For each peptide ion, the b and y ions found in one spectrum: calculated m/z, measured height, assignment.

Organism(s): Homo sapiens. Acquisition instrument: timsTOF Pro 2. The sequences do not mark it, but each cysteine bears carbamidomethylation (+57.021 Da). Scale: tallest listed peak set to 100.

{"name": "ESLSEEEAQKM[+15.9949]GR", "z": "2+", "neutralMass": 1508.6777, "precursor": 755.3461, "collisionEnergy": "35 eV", "data": [[417.198,70,"b4+"],[546.241,65,"b5+"],[635.329,68,"y5+"],[675.283,62,"b6+"],[804.326,38,"b7+"],[835.409,100,"y7+"],[964.452,93,"y8+"],[1131.516,97,"b10+"],[1180.526,72,"y10+"]]}

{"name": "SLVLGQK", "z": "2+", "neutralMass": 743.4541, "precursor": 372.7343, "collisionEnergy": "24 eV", "data": [[275.171,4,"y2+"],[300.192,6,"b3+"],[332.193,27,"y3+"],[445.277,40,"y4+"],[470.297,1,"b5+"],[544.345,100,"y5+"],[598.356,3,"b6+"],[657.429,7,"y6+"]]}

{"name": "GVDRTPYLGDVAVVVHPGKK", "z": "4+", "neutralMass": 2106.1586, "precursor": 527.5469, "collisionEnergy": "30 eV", "data": [[272.124,26,"b3+"],[313.666,27,"b6++"],[332.229,22,"y3+"],[428.225,27,"b4+"],[429.282,49,"y4+"],[432.277,51,"y8++"],[451.740,19,"b8++"],[467.795,26,"y9++"],[480.251,41,"b9++"],[517.329,30,"y10++"],[529.273,27,"b5+"],[566.341,71,"y5+"],[587.299,22,"b11++"],[603.354,37,"y12++"],[659.896,33,"y13++"],[665.409,31,"y6+"],[741.427,30,"y14++"],[764.478,61,"y7+"],[789.389,100,"b7+"],[863.546,98,"y8+"],[902.473,15,"b8+"],[934.583,7,"y9+"],[959.495,14,"b9+"],[1033.652,13,"y10+"],[1074.521,9,"b10+"],[1148.679,4,"y11+"],[1343.695,10,"b13+"]]}

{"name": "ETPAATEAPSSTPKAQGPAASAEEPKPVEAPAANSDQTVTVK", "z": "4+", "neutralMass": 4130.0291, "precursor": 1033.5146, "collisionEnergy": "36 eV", "data": [[231.098,28,"b2+"],[470.225,40,"b5+"],[571.272,62,"b6+"],[615.820,78,"y12++"],[651.338,28,"y13++"],[771.352,11,"b8+"],[784.384,88,"b16++"],[896.939,72,"b19++"],[975.974,89,"b21++"],[991.505,53,"y9+"],[1062.543,10,"y10+"],[1301.635,100,"b27++"],[1301.670,48,"y13+"],[1439.701,10,"b15+"]]}

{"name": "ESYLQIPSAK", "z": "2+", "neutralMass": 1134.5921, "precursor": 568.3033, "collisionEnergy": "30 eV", "data": [[305.182,77,"y3+"],[380.145,93,"b3+"],[402.235,100,"y4+"],[515.319,60,"y5+"],[621.288,57,"b5+"],[643.377,49,"y6+"],[734.372,22,"b6+"],[756.461,88,"y7+"],[831.425,53,"b7+"],[919.525,69,"y8+"],[989.494,21,"b9+"],[1006.557,57,"y9+"]]}

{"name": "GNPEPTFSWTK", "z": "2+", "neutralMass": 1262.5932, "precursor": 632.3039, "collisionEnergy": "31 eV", "data": [[248.160,11,"y2+"],[269.124,18,"b3+"],[398.167,34,"b4+"],[434.240,29,"y3+"],[495.220,4,"b5+"],[521.272,31,"y4+"],[596.267,14,"b6+"],[668.340,18,"y5+"],[743.336,13,"b7+"],[769.388,11,"y6+"],[866.441,100,"y7+"],[995.483,16,"y8+"],[1016.447,13,"b9+"],[1092.536,30,"y9+"]]}

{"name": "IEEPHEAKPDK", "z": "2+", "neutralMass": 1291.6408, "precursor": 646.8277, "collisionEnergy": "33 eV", "data": [[243.134,21,"b2+"],[262.140,9,"y2+"],[359.193,50,"y3+"],[372.177,43,"b3+"],[469.229,5,"b4+"],[487.287,11,"y4+"],[558.325,33,"y5+"],[606.288,10,"b5+"],[687.367,31,"y6+"],[735.331,17,"b6+"],[806.368,33,"b7+"],[824.426,16,"y7+"],[921.479,100,"y8+"],[934.463,31,"b8+"],[1031.516,7,"b9+"],[1050.521,28,"y9+"],[1146.543,6,"b10+"],[1179.564,18,"y10+"]]}

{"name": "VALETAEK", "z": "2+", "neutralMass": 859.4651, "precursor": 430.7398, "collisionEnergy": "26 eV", "data": [[276.155,11,"y2+"],[347.193,12,"y3+"],[448.240,14,"y4+"],[577.283,24,"y5+"],[585.324,7,"b6+"],[690.367,100,"y6+"],[714.367,5,"b7+"],[761.404,41,"y7+"]]}

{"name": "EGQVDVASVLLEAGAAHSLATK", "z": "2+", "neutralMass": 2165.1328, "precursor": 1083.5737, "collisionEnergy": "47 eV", "data": [[315.130,92,"b3+"],[414.198,66,"b4+"],[519.314,39,"y5+"],[529.225,76,"b5+"],[628.294,45,"b6+"],[656.373,56,"y6+"],[699.331,71,"b7+"],[727.410,43,"y7+"],[786.363,62,"b8+"],[798.447,59,"y8+"],[855.468,100,"y9+"],[885.431,33,"b9+"],[926.505,65,"y10+"],[998.515,50,"b10+"],[1055.548,32,"y11+"],[1111.599,9,"b11+"],[1168.632,9,"y12+"],[1240.642,31,"b12+"],[1281.716,37,"y13+"],[1467.817,42,"y15+"],[1538.854,9,"y16+"]]}

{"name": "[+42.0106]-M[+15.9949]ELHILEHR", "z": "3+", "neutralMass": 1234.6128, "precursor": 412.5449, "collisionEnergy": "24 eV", "data": [[312.178,39,"y2+"],[402.727,33,"y6++"],[441.220,24,"y3+"],[459.269,43,"y7++"],[523.791,88,"y8++"],[554.305,100,"y4+"],[569.239,19,"b4+"],[667.389,67,"y5+"],[682.323,29,"b5+"],[795.407,19,"b6+"],[804.448,37,"y6+"],[917.532,18,"y7+"]]}

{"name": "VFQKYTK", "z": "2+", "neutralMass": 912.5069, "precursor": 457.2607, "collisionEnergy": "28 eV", "data": [[247.144,18,"b2+"],[248.160,22,"y2+"],[375.203,9,"b3+"],[411.224,32,"y3+"],[503.298,25,"b4+"],[539.319,24,"y4+"],[666.361,13,"b5+"],[667.377,30,"y5+"],[767.409,8,"b6+"],[814.446,100,"y6+"]]}

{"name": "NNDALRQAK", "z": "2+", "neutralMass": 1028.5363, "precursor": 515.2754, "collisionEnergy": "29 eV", "data": [[229.093,62,"b2+"],[344.120,50,"b3+"],[415.157,100,"b4+"],[502.310,58,"y4+"],[615.394,66,"y5+"],[684.342,32,"b6+"],[686.431,85,"y6+"],[801.458,92,"y7+"],[812.401,66,"b7+"],[883.438,56,"b8+"],[915.501,46,"y8+"]]}

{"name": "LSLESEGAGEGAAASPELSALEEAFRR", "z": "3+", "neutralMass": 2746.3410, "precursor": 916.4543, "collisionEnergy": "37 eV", "data": [[314.207,32,"b3+"],[443.250,44,"b4+"],[460.751,57,"y7++"],[530.282,52,"b5+"],[659.325,55,"b6+"],[709.375,70,"y12++"],[716.346,35,"b7+"],[752.891,62,"y13++"],[787.383,52,"b8+"],[788.410,49,"y14++"],[823.928,68,"y15++"],[844.405,32,"b9+"],[859.447,78,"y16++"],[887.958,73,"y17++"],[920.495,47,"y7+"],[952.479,52,"y18++"],[973.447,21,"b10+"],[980.990,100,"y19++"],[1016.508,54,"y20++"],[1030.469,19,"b11+"],[1045.019,93,"y21++"],[1101.506,32,"b12+"],[1109.540,8,"y22++"],[1153.056,40,"y23++"],[1172.543,23,"b13+"],[1191.648,8,"y10+"],[1217.578,34,"y24++"],[1274.120,67,"y25++"]]}